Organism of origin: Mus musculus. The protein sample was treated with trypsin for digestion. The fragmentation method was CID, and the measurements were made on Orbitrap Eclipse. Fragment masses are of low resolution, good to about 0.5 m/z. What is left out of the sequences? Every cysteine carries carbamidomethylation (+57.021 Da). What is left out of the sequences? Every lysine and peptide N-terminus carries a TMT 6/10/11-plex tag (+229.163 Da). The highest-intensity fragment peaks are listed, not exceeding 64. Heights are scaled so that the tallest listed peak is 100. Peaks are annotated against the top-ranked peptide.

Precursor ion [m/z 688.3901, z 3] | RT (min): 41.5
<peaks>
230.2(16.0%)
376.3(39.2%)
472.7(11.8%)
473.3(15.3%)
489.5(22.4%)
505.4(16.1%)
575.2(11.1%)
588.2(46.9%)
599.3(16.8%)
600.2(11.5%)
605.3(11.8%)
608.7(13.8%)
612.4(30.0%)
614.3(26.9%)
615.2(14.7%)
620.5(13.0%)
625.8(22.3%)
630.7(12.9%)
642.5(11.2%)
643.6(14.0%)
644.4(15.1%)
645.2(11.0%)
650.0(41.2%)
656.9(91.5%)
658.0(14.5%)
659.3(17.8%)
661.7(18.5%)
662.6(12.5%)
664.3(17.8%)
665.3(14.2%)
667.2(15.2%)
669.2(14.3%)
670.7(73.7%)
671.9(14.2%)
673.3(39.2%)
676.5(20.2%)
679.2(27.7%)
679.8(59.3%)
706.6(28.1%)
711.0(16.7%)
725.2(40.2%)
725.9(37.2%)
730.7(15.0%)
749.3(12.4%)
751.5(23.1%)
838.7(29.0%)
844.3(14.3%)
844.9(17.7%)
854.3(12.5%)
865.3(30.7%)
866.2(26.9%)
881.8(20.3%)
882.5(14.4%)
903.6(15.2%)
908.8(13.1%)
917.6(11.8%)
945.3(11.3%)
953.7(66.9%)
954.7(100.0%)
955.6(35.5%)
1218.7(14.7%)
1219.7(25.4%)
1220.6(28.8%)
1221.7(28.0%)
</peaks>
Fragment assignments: {"376.3": "y1", "505.4": "y2", "599.3": "b7 2+", "612.4": "y6 2+", "614.3": "b4", "656.9": "b8 2+", "725.2": "y8 2+", "730.7": "b9 2+", "751.5": "y4", "838.7": "y10 2+", "844.9": "b11 2+", "881.8": "y11 2+"}
Proposed sequence: ASPEPEKDFVEK 99%
PTMs: only the fixed ones
Formula: C85[13C]12H154N17[15N]3O28
Precursor mass error: -3.4 ppm
Species: Mus musculus
Observed mass: 2062.148 Da
Residues whose order the peaks leave open: P3-E4, P5-E6